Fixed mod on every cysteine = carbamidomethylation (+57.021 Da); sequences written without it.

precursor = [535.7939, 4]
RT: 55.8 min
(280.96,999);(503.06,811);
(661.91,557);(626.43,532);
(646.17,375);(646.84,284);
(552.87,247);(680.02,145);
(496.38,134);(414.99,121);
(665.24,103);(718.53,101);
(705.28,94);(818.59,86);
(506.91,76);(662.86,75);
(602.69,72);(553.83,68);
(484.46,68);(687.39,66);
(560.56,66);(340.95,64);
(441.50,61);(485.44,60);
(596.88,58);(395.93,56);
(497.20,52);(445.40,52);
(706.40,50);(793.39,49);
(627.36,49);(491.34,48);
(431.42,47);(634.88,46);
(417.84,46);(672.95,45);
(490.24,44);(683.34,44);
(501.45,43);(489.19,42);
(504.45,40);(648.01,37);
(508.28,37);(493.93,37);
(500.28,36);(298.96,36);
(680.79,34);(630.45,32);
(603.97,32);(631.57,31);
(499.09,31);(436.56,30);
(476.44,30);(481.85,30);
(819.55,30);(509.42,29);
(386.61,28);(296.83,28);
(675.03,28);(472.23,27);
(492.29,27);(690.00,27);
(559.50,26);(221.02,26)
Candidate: FGTKGLTIAFLTDEEKEIK
Assignment confidence: 99%
Could also be: none
Formula: C98H158N22O31; Matched intensity: 35%; Organism: Trypanosoma cruzi; Neutral mass: 2139.146 Da; Stretches of unproven order: G2-G5, L6-T7, T12-K19
Labelled peaks: y11++ (661.91); y10++ (626.43); y5+ or y17+++ (646.17); y9++ (552.87); y8++ (496.38); y18+++ (665.24); y12++ (718.53); b7+ (705.28); b8+ (818.59); b7+ isotope (706.40); b5+ (491.34); b8+ isotope (819.55)

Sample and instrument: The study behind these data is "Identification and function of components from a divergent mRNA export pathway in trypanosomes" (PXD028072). The sample was taken from Trypanosoma cruzi Dm28c. Affinity-purified proteins were run into 4–12% NuPAGE gel, silver-stained, excised and digested in-gel with trypsin; peptides were analysed by nano LC-MS/MS on C18 with an Orbitrap (data-dependent CID). Conditions of this sample: strain: Dm28c; treatment: pull-down bait TcSub2. Protease used: trypsin. Acquisition was done on LTQ Orbitrap XL ETD. The fragment scans are low resolution (about ±0.5 m/z).